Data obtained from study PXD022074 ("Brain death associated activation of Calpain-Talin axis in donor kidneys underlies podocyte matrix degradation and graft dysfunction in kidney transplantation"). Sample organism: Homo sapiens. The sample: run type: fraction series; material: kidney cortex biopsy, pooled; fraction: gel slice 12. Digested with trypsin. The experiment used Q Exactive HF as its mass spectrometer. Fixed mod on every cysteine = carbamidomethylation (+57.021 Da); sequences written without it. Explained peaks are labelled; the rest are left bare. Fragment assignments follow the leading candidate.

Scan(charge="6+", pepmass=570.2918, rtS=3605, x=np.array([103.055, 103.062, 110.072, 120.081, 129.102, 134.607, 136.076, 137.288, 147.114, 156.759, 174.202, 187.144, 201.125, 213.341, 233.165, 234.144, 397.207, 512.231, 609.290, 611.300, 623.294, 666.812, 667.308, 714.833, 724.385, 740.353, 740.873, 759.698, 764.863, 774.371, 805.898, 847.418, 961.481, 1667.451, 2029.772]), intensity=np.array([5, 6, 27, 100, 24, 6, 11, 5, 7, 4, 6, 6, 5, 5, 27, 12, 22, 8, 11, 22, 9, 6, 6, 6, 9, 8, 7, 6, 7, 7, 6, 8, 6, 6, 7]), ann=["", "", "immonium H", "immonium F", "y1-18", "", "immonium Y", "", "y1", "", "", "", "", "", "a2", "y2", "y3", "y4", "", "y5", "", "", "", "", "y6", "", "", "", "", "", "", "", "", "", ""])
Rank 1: LFDANKDRFNHFSLTLNTNHGHILVDYSK
Confidence: 0.60
Alternatives: none close